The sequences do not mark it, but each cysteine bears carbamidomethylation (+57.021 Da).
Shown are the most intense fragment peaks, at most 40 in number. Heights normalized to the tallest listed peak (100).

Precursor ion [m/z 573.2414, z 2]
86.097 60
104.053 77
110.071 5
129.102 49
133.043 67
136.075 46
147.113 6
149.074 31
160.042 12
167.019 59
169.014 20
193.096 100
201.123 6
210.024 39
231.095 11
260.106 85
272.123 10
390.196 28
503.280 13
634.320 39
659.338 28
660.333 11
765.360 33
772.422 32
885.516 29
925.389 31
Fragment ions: 147.113 -> y1, 390.196 -> y4, 503.280 -> y5, 634.320 -> y6, 765.360 -> y7, 925.389 -> y8, 129.102 -> y1-H2O, 193.096 -> a2, 86.097 -> imm(L/I), 104.053 -> imm(M), 133.043 -> imm(C(cam)), 136.075 -> imm(Y)
Candidate: GYCMMIGGEK
How sure: 0.99
Other contenders: none
Molecular formula: C47H76N12O15S3
Precursor mass error: -2.9 ppm
Matched intensity: 59%
Bond coverage: 6 of 9
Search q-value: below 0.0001
From protein: 6-phosphogluconate dehydrogenase, decarboxylating (gntZ, Q88FP6)
Location: 130-139
Organism: Pseudomonas putida
Neutral mass: 1144.468 Da
Residues the ladder does not order: G1-Y2, G7-E9

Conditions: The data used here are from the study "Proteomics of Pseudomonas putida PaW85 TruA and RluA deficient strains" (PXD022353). The origin of the sample is Pseudomonas putida KT2440. Sample conditions: strain: PaW85 (KT2440 isogenic); material: whole cells; genotype: rluA deletion; medium: M9 glucose + casamino acids; time: mid-log phase. Peptides were produced with trypsin as the protease. Acquisition was done on LTQ Orbitrap XL.